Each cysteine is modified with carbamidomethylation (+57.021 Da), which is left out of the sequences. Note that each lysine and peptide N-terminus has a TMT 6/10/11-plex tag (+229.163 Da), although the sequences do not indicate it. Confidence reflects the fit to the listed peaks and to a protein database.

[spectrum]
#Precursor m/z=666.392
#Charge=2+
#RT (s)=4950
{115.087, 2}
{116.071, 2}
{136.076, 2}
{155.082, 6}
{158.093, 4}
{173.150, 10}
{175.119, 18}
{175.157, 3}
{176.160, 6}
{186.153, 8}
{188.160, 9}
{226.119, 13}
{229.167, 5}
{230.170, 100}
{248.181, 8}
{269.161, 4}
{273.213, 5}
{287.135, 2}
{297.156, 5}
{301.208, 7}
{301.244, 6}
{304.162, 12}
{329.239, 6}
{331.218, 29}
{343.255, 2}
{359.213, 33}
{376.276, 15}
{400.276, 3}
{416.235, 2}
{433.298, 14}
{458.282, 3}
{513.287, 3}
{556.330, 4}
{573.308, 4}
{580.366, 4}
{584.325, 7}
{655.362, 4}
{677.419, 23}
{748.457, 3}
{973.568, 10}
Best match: EPGAAPFGK (prob. 0.99)
PTMs: only the fixed ones | Calculated monoisotopic mass: 1330.7651 Da | Intensity explained: 66% | Observed mass: 1330.769 Da | Order not fixed by the main ion series: P2-G3
Interpreted peaks: 226.119 -> int(PGA) | 230.170 -> cleaved tag | 297.156 -> int(PGAA) | 331.218 -> a1 | 359.213 -> b1 | 376.276 -> y1 | 433.298 -> y2 | 513.287 -> b3 | 556.330 -> a4 | 580.366 -> y3 | 584.325 -> b4 | 655.362 -> b5 | 677.419 -> y4 | 748.457 -> y5 | 973.568 -> y8

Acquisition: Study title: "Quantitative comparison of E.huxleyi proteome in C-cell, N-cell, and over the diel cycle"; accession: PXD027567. Origin (species): Emiliania huxleyi. Proteolysis was carried out with trypsin. Acquired on Q Exactive HF with HCD.